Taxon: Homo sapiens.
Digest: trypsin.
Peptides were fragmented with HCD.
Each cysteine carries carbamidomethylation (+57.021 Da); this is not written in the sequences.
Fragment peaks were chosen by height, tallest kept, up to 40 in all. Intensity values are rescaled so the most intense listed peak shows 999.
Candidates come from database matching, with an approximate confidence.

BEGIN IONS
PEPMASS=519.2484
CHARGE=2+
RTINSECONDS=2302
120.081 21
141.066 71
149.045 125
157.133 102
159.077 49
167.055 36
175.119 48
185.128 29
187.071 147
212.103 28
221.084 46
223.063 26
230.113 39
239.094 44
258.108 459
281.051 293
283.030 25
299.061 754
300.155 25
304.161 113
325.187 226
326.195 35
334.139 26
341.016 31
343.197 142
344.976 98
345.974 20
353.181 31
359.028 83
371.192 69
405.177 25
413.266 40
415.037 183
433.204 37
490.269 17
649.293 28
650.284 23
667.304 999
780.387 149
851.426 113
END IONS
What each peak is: y1 +R at 175.119; y2 +E at 304.161; y3 +Q[Deamidated] at 433.204; y5 +FS at 667.304; y6 +I at 780.387; y7 +A at 851.426; b2 +AD at 187.071; b3 +A at 258.108; b4 +I at 371.192; y5-H2O at 649.293; y5-NH3 at 650.284; b4-H2O at 353.181; a2 at 159.077; a3 at 230.113; a4 at 343.197; int. AI-CO at 157.133; int. AI at 185.128; int. DAI at 300.155; imm. F at 120.081
Likeliest peptide: ADAIFSQ[Deamidated]ER (0.99)
Mods: deamidation on Q7; Molecular formula: C44H68N12O17; Monoisotopic mass: 1036.4825 Da; Backbone bonds with an ion: 6 of 8; From protein: Aryl hydrocarbon receptor nuclear translocator 2 (ARNT2, Q9HBZ2); Location: 483-491; Organism: Homo sapiens; Precursor neutral mass: 1036.482 Da